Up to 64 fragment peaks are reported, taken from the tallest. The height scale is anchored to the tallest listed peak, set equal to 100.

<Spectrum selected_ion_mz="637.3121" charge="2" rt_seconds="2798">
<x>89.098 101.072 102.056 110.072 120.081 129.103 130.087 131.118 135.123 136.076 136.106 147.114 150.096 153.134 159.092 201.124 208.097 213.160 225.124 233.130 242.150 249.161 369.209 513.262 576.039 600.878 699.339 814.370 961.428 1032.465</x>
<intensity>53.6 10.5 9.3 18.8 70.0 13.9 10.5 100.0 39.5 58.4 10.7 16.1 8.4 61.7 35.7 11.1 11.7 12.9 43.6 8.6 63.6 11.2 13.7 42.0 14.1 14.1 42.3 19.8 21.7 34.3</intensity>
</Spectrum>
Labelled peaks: 153.134 y1+ +K[Label:13C(6)], 369.209 y3+ +SE, 513.262 y5+ +GS, 699.339 y6+ +W, 814.370 y7+ +D, 961.428 y8+ +F, 1032.465 y9+ +A, 242.150 b2+ +LQ, 135.123 y1-H2O+, 136.106 y1-NH3+, 225.124 b2-NH3+, 101.072 immonium Q, 102.056 immonium E, 120.081 immonium F, 159.092 immonium W
Match: LQAFDWGSSEK[Label:13C(6)] (confidence 99%)
Chemical formula: C51[13C]6H82N14O19 | Monoisotopic mass: 1272.6082 Da | Error: +1.1 ppm | Explained intensity: 59% | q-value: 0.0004 | Protein: Lysosomal acid lipase/cholesteryl ester hydrolase (Lipa, Q9Z0M5) | Order taken from the database: L1-Q2, G7-S8, S9-E10

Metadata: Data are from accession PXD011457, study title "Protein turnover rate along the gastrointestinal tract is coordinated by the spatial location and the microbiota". Sampled organism(s): Mus musculus. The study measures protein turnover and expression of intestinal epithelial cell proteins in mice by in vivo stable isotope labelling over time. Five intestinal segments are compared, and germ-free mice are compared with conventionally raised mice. The peptides result from digestion with trypsin. Note that fragmentation was by HCD.